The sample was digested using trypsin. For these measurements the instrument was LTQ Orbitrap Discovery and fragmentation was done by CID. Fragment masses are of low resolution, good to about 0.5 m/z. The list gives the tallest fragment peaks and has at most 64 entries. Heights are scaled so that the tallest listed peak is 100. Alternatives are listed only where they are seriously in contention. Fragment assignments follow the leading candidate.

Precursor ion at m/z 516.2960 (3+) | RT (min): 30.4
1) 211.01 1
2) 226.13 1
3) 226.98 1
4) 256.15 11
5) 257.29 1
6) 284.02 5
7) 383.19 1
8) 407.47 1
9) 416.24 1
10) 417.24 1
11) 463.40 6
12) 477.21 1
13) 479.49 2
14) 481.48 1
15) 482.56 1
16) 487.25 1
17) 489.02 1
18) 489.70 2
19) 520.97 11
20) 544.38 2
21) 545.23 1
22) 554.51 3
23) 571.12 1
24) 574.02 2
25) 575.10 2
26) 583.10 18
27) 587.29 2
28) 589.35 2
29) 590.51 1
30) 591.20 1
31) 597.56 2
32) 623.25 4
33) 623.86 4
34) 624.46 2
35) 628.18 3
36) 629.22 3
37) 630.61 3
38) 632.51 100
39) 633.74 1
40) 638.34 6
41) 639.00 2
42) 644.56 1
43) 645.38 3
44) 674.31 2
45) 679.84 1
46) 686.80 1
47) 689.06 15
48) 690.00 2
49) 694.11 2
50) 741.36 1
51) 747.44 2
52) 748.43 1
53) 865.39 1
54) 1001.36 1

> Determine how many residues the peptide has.
It contains 13 residues.

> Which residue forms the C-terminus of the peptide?
It is lysine (K).

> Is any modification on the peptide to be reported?
Yes, specifically carbamidomethylation on the N-terminus and carbamidomethylation on C7.

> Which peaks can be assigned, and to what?
632.51 y11++, 583.10 y10++, 689.06 y12++, 256.15 a2, 284.02 b2, 623.25 y11-H2O++, 574.02 y10-H2O++

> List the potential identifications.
{"(cam)-LLVGNKC(cam)DLTTKK": "fairly confident"}

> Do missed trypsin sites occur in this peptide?
No cut occurred after K6 and K12, so the count is 2.

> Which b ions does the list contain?
b2.